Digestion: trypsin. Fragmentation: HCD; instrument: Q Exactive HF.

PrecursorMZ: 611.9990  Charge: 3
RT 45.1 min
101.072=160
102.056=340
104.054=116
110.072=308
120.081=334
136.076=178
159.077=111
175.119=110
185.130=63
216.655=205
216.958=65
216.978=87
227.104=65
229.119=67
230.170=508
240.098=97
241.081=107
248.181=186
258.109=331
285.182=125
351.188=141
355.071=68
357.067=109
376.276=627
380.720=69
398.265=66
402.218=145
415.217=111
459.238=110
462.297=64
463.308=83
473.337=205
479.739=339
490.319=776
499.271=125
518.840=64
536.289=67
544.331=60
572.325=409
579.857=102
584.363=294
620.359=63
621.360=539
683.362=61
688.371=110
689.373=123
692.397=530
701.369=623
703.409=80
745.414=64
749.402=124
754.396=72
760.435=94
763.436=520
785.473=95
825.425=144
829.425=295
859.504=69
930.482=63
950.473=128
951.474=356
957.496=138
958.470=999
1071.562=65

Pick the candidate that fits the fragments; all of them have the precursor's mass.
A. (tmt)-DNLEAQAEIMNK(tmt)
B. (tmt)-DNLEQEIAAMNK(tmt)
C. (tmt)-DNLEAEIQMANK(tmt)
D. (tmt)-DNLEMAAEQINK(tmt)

(tmt)-DNLEQEIAAMNK(tmt), candidate B. Matched b and y ions per candidate: 7 for A, 12 for B, 7 for C and 6 for D.

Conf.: secure
Interpreted peaks: imm. Q 101.072 | imm. E 102.056 | imm. M 104.054 | internal IA 185.130 | tag ion 230.170 | internal EQ-H2O 240.098 | internal EQ 258.109 | y1 376.276 | b2 459.238 | y2 490.319 | a3 544.331 | b3 572.325 | y3 621.360 | b4-H2O 683.362 | y10(2+) 688.371 | y4 692.397 | b4 701.369 | y5 763.436 | b5 829.425 | b6 958.470 | b7 1071.562